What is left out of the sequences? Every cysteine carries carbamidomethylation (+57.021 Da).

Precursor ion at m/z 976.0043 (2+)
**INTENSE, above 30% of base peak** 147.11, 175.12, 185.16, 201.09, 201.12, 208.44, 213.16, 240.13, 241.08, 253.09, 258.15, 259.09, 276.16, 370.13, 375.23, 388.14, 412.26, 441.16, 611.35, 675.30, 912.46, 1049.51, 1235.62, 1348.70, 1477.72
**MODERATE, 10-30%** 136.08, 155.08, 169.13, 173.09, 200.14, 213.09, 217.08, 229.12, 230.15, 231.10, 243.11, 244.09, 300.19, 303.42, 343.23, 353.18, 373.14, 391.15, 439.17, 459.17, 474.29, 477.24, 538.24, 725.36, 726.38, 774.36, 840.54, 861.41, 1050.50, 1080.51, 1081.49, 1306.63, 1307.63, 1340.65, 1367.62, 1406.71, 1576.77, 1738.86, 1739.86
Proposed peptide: VLSSSEISVHWDHVVEK
Assignment confidence: very strong, 99%
Formula: C87H135N23O28; Error: +4.8 ppm; Explained intensity: 43%; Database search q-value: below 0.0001; Source protein: Contactin-1 (CNTN1, A0ABI7YJX7); Position in protein: 819-835; Taxon: Felis catus; Neutral mass: 1949.994 Da
Peaks accounted for: 147.11 [y1], 185.16 [a2], 213.16 [b2], 258.15 [y2-H2O], 276.16 [y2], 300.19 [b3], 375.23 [y3], 391.15 [int SSSE], 439.17 [int HWD], 474.29 [y4], 538.24 [int VHWD], 611.35 [y5], 726.38 [y6], 861.41 [y15-NH3++], 912.46 [y7], 1049.51 [y8], 1235.62 [y10], 1340.65 [b12], 1348.70 [y11], 1477.72 [b13], 1576.77 [b14], 1738.86 [y15], 1739.86 [y15 M+1]

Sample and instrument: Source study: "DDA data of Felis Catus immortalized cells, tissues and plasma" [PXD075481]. The sample analysed here came from Felis catus. Recorded for this sample: material: brain tissue; health: healthy. Enzyme: trypsin. Data were collected with HCD fragmentation on Q Exactive HF.